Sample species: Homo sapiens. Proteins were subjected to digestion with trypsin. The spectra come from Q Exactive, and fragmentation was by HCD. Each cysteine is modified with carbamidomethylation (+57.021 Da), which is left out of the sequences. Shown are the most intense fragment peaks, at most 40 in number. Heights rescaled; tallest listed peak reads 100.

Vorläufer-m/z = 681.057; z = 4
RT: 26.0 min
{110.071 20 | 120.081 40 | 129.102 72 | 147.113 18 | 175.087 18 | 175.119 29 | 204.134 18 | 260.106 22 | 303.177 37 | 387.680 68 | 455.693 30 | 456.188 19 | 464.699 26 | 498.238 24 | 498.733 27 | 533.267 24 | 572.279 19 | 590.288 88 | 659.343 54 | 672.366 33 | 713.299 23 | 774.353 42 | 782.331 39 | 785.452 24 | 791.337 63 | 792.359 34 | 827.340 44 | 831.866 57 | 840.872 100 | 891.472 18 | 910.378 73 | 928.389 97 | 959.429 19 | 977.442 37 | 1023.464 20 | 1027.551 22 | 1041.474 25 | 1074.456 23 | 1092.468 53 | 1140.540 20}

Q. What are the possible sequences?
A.
1. FNAHGDANTIVCNSKDGGAW(ox)GTEQR (0.90)

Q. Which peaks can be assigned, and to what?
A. 110.07 [immonium H], 120.08 [immonium F], 175.12 [y1], 260.11 [internal VC], 303.18 [y2], 387.68 [y6-18(2+)], 455.69 [b9-18(2+)], 456.19 [b9-17(2+)], 464.70 [b9(2+)], 533.27 [y4], 572.28 [y5-18], 590.29 [y5], 713.30 [b7], 774.35 [y6-18], 782.33 [y14-18(2+)], 791.34 [y14(2+)], 792.36 [y6], 827.34 [b8], 831.87 [y15-18(2+)], 840.87 [y15(2+)], 910.38 [b9-18], 928.39 [b9], 959.43 [y9-18], 977.44 [y9], 1023.46 [b10-18], 1041.47 [b10], 1074.46 [y10-18], 1092.47 [y10], 1140.54 [b11]